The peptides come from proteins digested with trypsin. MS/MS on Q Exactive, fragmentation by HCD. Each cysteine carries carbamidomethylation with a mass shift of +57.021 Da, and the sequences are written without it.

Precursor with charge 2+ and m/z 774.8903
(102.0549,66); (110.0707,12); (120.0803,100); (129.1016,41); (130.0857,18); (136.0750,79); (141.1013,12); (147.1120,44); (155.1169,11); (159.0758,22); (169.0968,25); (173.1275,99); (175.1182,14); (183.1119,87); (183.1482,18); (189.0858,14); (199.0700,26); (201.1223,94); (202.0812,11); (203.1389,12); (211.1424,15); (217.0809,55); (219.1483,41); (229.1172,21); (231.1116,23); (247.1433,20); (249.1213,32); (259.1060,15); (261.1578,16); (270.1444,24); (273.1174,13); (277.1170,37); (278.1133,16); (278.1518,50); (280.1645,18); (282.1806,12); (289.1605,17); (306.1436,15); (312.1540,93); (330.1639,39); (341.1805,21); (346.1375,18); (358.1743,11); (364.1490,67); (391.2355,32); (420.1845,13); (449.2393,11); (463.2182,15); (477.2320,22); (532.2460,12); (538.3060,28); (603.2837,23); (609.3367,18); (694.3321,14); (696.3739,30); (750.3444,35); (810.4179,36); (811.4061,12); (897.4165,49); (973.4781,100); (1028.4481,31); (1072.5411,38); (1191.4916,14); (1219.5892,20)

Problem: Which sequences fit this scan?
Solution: LSEFVYNSAFLMK 0.85; alternatively LSEFVYNSAFIMK 0.15
The sequence fits with Ile and with Leu.

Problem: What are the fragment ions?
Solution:
imm E	102.05
imm F	120.08
y1-H2O	129.10
y1-NH3	130.09
imm Y	136.08
y1	147.11
int SA	159.08
a2	173.13
b2-H2O	183.11
int SE-CO	189.09
int SE-H2O	199.07
b2	201.12
int NS	202.08
int SE	217.08
int FV-CO	219.15
int FV	247.14
int EF-CO	249.12
int EF-H2O	259.11
int FL	261.16
int NSA	273.12
int EF	277.12
int YN	278.11
y2	278.15
int SAF	306.14
b3-H2O	312.15
b3	330.16
int SEF-H2O	346.14
int SEF	364.15
y3	391.24
int NSAF	420.18
a4	449.24
int SEFV	463.22
b4	477.23
y4	538.31
y5	609.34
y6	696.37
y7	810.42
y8	973.48
y9	1072.54

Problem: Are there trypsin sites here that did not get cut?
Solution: There are none.

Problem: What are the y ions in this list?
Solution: y1, y2, y3, y4, y5, y6, y7, y8 and y9.